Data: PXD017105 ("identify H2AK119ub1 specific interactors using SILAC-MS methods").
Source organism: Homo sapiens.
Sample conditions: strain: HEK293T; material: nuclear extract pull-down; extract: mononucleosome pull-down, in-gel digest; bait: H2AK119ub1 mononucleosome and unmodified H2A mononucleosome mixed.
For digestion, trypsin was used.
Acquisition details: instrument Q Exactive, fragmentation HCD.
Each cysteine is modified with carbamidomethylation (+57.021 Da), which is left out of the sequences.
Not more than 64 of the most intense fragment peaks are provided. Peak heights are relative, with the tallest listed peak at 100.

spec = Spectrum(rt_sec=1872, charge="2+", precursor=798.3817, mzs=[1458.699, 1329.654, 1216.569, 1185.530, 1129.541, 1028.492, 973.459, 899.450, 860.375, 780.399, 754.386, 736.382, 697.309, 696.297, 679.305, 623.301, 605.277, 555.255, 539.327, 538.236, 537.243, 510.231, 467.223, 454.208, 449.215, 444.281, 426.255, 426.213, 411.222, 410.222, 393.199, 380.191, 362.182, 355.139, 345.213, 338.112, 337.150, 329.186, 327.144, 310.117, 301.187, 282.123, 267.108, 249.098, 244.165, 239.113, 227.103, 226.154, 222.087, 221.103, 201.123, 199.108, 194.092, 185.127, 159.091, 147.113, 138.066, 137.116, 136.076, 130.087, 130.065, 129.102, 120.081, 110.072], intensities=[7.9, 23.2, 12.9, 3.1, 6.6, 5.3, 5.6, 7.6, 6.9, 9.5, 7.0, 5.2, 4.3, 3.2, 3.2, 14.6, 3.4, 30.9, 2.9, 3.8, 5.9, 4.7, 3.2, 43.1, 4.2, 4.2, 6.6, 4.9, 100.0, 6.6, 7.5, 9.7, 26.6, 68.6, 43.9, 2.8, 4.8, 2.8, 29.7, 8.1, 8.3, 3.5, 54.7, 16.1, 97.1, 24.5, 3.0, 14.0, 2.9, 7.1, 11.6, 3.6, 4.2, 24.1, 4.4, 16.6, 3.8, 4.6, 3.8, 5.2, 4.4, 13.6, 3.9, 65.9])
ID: HELSTEYIPDPER[Label:13C(6)15N(4)] [secure]
Chemical formula: C63[13C]6H104N14[15N]4O25
Calculated monoisotopic mass: 1594.7503 Da
Precursor mass error: -0.9 ppm
Backbone bonds with an ion: 10 of 12
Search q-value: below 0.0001
From protein: Protein RRP5 homolog (PDCD11, Q14690)
Location: 572-584
Protein's organism: Homo sapiens
Measured neutral mass: 1594.749 Da
Assignments: 411.222 [y3]; 110.072 [imm. H]; 267.108 [b2]; 362.182 [b3-H2O]; 239.113 [a2]; 185.127 [y1]; 1329.654 [y11]; 249.098 [b2-H2O]; 623.301 [y5]; 1216.569 [y10]; 201.123 [int LS]; 380.191 [b3]; 1458.699 [y12]; 899.450 [y7]; 860.375 [b7]; 1129.541 [y9]; 973.459 [b8]; 1028.492 [y8]; 736.382 [y6]; 697.309 [b6]; 449.215 [b4-H2O]; 136.076 [imm. Y]; 199.108 [int PE-CO]; 679.305 [b6-H2O]; 467.223 [b4]; 1185.530 [b10]; 227.103 [int PE]